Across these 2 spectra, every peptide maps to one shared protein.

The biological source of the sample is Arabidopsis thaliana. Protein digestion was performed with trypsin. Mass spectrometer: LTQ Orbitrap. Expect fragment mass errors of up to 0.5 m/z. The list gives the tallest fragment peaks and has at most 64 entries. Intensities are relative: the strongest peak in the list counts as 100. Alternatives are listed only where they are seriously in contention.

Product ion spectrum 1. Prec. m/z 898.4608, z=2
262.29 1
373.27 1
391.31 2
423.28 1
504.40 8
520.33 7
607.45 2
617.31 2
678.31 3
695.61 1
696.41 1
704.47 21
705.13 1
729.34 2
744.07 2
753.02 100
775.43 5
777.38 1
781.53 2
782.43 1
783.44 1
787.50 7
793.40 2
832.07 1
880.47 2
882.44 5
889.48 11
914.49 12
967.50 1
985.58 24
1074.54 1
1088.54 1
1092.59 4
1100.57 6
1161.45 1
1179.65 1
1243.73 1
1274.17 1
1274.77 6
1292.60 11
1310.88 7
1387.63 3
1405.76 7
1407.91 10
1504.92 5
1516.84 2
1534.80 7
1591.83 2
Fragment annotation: y3 at 391.31; y4 at 504.40; y11^2 at 607.45; y5 at 617.31; b7-H2O at 678.31; y6 at 704.47; y14^2 at 753.02; y15-H2O^2 at 787.50; b8-H2O at 793.40; b9 at 882.44; p-H2O^2 at 889.48; y8 at 914.49; y9 at 985.58; b11 at 1092.59; y10 at 1100.57; b12 at 1179.65; b13-H2O at 1274.77; b13 at 1292.60; y12 at 1310.88; b14-H2O at 1387.63; b14 at 1405.76; y13 at 1407.91; y14 at 1504.92; b15-H2O at 1516.84; b15 at 1534.80
Match: GM[+15.9949]SPPPLDAPLSIIEKD
Estimated probability: 0.99

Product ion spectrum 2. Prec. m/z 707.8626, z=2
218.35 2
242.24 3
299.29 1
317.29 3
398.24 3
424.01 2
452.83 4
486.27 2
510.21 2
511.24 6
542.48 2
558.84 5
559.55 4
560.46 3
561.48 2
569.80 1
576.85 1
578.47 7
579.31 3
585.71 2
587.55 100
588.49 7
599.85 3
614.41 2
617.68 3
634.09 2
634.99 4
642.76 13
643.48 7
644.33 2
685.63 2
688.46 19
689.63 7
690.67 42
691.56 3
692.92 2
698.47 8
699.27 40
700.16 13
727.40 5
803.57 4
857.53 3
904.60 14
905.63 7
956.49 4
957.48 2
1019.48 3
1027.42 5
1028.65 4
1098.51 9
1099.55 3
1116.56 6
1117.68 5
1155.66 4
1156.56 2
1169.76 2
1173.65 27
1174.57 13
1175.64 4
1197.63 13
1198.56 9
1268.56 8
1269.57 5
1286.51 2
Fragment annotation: b2 at 242.24; y3 at 317.29; y8^2 at 452.83; b5 at 511.24; y10^2 at 558.84; y11^2 at 587.55; y6 at 688.46; y6 13C at 689.63; p-H2O^2 at 699.27; b7 at 727.40; y7 at 803.57; y8 at 904.60; y8 13C at 905.63; y9 at 1019.48; b10 at 1098.51; y10 at 1116.56; y10 13C at 1117.68; y11-H2O at 1155.66; y11 at 1173.65; y11 13C at 1174.57; b11 at 1197.63; b11 13C at 1198.56; b12 at 1268.56; b12 13C at 1269.57
Match: LQGPDTDKNEVAK
Estimated probability: 0.99

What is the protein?
Phototropin-2 (PHOT2, P93025).

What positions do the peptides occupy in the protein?
LQGPDTDKNEVAK (173-185), GMSPPPLDAPLSIIEKD (874-890).

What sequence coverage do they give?
30 of 915 residues, which is 3%.